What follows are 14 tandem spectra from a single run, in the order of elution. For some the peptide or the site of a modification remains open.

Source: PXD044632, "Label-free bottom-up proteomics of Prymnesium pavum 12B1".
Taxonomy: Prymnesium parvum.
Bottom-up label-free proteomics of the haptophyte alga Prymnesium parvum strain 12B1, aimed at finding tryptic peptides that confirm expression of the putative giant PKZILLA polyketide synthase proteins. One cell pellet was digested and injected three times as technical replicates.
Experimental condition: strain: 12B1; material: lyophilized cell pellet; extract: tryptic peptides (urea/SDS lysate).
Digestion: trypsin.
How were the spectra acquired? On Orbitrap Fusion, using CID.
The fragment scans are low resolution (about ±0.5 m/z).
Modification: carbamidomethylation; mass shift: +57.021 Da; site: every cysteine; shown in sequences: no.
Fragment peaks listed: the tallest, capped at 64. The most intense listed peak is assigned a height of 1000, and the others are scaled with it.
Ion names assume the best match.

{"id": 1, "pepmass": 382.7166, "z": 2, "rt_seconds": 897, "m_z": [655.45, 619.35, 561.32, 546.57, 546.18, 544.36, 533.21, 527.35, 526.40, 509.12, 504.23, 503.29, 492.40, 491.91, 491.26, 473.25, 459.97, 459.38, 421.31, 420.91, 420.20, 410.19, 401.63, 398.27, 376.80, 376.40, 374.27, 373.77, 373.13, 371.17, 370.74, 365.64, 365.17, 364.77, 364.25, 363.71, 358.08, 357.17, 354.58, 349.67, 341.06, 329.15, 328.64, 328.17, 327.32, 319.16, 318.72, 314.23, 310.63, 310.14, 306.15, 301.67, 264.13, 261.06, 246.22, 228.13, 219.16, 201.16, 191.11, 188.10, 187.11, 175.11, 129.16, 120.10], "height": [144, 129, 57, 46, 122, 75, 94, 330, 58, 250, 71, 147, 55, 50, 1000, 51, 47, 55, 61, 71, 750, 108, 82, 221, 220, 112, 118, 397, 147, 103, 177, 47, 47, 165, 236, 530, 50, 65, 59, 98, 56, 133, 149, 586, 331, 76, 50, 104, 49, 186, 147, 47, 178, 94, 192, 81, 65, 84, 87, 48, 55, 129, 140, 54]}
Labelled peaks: none made
Possible peptides: not identified

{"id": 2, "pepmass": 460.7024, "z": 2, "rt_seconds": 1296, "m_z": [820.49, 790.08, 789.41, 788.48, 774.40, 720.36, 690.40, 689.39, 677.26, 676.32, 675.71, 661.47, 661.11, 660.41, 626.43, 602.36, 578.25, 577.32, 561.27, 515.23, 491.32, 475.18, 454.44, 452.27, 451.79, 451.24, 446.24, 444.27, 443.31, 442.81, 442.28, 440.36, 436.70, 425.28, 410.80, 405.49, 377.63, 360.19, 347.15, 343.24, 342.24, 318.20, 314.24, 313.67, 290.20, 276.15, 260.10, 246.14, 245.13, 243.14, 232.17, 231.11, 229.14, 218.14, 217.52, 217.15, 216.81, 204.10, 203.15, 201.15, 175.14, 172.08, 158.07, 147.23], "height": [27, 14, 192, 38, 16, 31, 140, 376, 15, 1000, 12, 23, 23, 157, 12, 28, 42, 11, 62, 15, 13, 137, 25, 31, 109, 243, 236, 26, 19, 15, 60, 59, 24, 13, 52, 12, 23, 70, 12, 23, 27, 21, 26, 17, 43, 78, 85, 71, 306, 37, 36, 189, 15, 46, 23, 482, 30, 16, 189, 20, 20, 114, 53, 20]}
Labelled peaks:
| m/z | ion |
|---|---|
| 147.23 | y1 |
| 217.15 | a2 |
| 245.13 | b2 |
| 342.24 | b3-H2O |
| 360.19 | b3 |
| 446.24 | y4 |
| 451.79 | precursor-H2O++ |
| 475.18 | b4 |
| 561.27 | y5 |
| 676.32 | y6 |
| 677.26 | y6 isotope |
| 789.41 | y7 |
Possible peptides:
#1 MIDDPSDK: 80%
#2 another sequence or form: 20%

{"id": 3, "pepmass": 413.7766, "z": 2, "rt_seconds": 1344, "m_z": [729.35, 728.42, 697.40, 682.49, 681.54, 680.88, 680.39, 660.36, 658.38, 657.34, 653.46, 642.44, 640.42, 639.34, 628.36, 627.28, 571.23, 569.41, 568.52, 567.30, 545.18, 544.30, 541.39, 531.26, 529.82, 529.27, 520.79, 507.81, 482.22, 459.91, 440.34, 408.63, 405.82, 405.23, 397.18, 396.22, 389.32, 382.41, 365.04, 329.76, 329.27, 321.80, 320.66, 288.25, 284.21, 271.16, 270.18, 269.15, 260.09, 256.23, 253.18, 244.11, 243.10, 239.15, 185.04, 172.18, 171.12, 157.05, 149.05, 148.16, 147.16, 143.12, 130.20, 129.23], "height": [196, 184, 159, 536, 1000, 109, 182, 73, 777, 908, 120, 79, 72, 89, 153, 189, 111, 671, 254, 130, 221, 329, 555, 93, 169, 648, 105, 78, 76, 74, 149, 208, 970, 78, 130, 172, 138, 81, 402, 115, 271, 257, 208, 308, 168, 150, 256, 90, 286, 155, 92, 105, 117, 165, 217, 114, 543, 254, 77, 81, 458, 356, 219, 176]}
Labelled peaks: none made
Possible peptides: no confident match

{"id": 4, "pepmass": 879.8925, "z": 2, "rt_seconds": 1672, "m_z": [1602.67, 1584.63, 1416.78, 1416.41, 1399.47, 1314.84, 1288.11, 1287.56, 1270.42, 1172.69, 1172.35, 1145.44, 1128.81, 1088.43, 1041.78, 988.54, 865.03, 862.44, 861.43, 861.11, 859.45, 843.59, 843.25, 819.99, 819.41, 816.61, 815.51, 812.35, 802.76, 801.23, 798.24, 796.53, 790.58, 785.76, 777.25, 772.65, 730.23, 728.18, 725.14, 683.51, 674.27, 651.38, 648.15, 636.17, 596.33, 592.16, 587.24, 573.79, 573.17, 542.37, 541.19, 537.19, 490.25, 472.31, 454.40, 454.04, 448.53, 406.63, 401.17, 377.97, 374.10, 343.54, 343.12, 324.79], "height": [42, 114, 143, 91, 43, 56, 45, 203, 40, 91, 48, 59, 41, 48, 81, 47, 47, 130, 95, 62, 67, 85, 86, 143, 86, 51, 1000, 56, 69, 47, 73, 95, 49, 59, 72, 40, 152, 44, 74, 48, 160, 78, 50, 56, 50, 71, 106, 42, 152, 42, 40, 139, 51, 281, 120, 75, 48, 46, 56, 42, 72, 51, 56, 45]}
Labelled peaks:
| m/z | ion |
|---|---|
| 343.12 | y3 |
| 454.40 | y4-H2O |
| 472.31 | y4 |
| 573.17 | y10++ |
| 587.24 | y5 |
| 596.33 | b6-H2O |
| 730.23 | y13++ |
| 1088.43 | y9 |
| 1145.44 | y10 |
| 1172.69 | b11 |
| 1270.42 | b12-NH3 |
| 1287.56 | b12 |
| 1399.47 | b13-NH3 |
| 1416.78 | b13 |
| 1584.63 | b15 |
Possible peptides:
#1 ALDQADGTERDDEPAR: 98%
From protein: S1 motif domain-containing protein (AB1Y20_017274, A0AB34JMS4)
Protein's organism: Prymnesium parvum

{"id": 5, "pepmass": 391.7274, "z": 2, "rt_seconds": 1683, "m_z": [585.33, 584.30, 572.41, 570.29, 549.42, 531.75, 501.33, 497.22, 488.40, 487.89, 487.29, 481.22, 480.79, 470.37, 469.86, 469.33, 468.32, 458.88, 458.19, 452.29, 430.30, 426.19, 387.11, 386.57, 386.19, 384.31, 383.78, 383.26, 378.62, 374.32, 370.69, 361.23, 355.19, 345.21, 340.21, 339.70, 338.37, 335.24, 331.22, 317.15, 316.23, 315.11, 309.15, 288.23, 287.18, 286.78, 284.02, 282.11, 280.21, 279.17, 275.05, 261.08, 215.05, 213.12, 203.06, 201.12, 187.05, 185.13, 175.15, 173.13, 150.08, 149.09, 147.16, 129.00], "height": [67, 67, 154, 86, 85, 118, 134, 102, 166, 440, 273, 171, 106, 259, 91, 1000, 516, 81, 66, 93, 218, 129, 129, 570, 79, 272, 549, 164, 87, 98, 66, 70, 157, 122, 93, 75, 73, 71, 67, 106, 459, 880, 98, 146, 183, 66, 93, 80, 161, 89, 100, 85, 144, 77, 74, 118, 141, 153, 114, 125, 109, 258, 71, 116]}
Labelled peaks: none made
Possible peptides: unknown

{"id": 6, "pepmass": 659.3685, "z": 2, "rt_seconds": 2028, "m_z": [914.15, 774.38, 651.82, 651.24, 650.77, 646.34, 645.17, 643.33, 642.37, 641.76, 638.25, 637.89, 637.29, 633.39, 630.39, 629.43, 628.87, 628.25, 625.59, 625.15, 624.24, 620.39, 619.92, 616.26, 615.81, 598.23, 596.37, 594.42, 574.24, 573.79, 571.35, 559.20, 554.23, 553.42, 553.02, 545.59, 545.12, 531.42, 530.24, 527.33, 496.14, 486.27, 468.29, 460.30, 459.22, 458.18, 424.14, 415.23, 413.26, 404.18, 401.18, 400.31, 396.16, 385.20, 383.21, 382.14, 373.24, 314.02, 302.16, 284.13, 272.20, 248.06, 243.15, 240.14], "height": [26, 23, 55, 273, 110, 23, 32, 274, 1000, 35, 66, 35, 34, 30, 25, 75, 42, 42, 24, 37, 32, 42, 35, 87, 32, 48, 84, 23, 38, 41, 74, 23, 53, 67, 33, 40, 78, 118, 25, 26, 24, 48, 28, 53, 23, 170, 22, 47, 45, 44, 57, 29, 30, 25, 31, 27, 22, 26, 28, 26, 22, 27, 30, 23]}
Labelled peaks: none made
Possible peptides: no peptide assigned

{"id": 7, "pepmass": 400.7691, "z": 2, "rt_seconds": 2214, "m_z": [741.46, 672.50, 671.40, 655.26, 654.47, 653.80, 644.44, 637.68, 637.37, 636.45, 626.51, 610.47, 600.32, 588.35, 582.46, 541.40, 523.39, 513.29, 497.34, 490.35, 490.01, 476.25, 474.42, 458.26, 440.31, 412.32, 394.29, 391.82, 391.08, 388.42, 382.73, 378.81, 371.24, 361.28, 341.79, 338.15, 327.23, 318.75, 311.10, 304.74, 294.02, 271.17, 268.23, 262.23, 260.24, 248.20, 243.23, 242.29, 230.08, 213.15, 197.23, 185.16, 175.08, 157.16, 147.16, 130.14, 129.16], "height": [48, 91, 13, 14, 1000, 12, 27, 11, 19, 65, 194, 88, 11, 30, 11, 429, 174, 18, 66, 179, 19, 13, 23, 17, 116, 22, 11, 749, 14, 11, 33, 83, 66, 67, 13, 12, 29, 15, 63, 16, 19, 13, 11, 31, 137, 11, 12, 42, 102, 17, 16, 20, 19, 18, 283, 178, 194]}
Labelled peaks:
| m/z | ion |
|---|---|
| 129.16 | a1 or y1-H2O |
| 147.16 | y1 |
| 242.29 | y2-H2O |
| 260.24 | y2 |
| 327.23 | b3 |
| 361.28 | y3 |
| 391.82 | precursor-H2O++ |
| 412.32 | a4 |
| 440.31 | b4 |
| 474.42 | y4 |
| 523.39 | b5-H2O |
| 541.40 | b5 |
| 626.51 | a6 or y6-H2O |
| 636.45 | b6-H2O |
| 644.44 | y6 |
| 654.47 | b6 |
Possible peptides:
#1 RGILTLK: 95%

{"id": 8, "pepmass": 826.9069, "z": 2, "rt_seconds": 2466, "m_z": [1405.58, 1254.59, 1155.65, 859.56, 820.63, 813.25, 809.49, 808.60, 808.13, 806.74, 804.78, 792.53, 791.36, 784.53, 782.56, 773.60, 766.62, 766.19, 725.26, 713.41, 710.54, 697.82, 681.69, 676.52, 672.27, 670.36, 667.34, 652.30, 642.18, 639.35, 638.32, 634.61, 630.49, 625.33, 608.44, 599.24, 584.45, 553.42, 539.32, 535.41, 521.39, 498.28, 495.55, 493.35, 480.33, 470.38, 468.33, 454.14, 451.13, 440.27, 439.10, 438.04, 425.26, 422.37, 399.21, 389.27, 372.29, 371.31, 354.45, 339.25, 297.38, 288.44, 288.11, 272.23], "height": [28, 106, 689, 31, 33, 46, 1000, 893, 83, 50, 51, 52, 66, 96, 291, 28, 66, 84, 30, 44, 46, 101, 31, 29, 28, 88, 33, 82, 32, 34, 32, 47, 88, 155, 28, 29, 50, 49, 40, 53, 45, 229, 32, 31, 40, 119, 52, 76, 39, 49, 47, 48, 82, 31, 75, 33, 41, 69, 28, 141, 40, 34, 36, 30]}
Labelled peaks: none made
Possible peptides: unassigned

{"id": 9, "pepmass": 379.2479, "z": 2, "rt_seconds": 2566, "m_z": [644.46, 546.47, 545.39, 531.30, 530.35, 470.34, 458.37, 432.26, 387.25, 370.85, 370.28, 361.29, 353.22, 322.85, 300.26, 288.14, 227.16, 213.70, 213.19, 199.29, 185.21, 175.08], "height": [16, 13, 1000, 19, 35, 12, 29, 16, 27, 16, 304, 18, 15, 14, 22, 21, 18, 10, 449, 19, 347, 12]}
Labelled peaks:
| m/z | ion |
|---|---|
| 185.21 | a2 |
| 213.19 | b2 |
| 288.14 | y2 |
| 300.26 | b3 |
| 370.28 | precursor-H2O++ |
| 387.25 | y3 |
| 458.37 | y4 |
| 470.34 | b5 |
| 545.39 | y5 |
| 546.47 | y5 isotope |
Possible peptides:
#1 LVSAVLR: 85%
#2 IVSAVLR: 5%

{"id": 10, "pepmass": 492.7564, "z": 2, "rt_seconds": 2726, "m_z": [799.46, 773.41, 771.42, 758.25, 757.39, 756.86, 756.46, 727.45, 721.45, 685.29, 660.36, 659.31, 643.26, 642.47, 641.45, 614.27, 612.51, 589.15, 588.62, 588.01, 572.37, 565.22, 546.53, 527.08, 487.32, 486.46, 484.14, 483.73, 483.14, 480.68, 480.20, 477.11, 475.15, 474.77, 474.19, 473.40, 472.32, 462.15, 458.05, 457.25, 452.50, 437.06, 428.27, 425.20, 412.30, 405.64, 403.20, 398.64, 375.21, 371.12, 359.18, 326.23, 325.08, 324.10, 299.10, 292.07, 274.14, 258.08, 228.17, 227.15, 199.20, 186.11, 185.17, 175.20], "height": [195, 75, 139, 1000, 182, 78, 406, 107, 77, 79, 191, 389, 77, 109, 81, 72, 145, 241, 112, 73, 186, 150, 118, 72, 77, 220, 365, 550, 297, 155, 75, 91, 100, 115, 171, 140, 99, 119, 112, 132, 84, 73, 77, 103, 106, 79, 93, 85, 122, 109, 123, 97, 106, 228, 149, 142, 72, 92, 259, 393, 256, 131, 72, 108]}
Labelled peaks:
| m/z | ion |
|---|---|
| 175.20 | y1 |
| 258.08 | b3 |
| 274.14 | y2 |
| 371.12 | y3 |
| 483.14 | b5-H2O |
| 483.73 | precursor-H2O++ |
| 614.27 | b6 |
| 727.45 | y6 |
Possible peptides:
#1 DAANELPVR: 60%
#2 EPVANAANAK: 10%
#3 another sequence or form: 30%

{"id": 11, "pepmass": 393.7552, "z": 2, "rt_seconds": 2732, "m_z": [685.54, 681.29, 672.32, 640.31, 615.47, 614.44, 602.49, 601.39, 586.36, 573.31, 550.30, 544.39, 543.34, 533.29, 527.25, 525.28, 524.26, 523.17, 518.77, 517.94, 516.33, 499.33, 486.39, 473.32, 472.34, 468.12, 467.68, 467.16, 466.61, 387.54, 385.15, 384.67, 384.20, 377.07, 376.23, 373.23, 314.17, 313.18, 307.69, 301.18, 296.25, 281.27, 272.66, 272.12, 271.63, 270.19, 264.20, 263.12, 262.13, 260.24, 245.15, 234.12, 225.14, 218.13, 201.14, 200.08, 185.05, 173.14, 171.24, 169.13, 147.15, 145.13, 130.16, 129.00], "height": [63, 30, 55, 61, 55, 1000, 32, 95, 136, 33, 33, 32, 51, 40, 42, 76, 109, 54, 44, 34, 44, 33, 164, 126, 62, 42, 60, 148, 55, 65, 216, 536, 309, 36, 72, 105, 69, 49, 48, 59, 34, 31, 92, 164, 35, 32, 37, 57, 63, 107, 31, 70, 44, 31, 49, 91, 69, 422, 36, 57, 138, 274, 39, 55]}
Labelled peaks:
| m/z | ion |
|---|---|
| 145.13 | a2 |
| 147.15 | y1 |
| 173.14 | b2 |
| 260.24 | y2 |
| 301.18 | b3 |
| 373.23 | y3 |
| 384.67 | precursor-H2O++ |
| 486.39 | y4 |
| 527.25 | b5 |
| 614.44 | y5 |
| 615.47 | y5 isotope |
| 685.54 | y6 |
Possible peptides:
#1 TAQLLLK: 90%
From protein: Calmodulin (AB1Y20_021882, A0AB34JEC8)
Protein's organism: Prymnesium parvum

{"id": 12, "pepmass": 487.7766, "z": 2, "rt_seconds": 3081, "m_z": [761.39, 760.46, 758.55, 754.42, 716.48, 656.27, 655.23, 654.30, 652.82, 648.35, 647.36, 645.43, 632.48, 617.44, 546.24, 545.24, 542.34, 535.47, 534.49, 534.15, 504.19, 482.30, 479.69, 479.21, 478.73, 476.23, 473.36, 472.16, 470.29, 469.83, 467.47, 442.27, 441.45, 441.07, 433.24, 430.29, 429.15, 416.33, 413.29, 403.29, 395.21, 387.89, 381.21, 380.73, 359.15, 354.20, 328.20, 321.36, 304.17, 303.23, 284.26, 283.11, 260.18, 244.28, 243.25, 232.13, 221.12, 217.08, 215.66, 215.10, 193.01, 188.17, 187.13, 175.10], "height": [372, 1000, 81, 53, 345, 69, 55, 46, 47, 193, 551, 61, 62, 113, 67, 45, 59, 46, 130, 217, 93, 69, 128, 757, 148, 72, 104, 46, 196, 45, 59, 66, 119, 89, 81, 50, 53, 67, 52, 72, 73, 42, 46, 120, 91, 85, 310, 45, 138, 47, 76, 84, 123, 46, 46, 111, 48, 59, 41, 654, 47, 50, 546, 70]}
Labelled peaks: none made
Possible peptides: unassigned

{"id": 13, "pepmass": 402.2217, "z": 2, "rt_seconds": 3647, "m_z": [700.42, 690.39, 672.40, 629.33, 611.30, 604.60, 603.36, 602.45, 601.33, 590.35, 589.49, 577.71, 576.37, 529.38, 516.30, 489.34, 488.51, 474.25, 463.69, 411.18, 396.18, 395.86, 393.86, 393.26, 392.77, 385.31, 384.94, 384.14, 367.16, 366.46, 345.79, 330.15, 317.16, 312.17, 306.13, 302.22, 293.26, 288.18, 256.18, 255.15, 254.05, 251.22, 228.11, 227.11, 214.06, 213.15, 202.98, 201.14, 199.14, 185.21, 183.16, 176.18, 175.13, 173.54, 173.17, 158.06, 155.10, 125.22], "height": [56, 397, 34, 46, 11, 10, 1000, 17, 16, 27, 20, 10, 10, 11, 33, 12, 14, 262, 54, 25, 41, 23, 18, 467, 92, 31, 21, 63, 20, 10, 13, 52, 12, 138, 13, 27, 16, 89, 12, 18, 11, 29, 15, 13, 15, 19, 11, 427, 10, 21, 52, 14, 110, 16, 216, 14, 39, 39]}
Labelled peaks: none made
Possible peptides: no confident match

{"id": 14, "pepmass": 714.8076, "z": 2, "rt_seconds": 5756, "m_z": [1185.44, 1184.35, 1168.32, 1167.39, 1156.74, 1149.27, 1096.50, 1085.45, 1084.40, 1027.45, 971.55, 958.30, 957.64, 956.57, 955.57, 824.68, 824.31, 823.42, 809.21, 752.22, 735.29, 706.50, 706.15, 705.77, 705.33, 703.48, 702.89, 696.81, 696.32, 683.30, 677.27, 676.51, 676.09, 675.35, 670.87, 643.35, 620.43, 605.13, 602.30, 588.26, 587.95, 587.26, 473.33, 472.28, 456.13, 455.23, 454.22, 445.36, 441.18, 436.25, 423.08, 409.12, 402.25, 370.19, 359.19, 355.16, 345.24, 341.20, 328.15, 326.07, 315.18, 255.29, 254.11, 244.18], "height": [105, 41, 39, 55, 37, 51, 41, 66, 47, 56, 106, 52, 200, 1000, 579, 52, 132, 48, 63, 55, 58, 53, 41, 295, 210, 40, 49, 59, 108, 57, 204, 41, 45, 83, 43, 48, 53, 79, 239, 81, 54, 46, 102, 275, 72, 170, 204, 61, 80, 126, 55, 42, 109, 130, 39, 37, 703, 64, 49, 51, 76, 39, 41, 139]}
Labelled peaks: none made
Possible peptides: no reliable match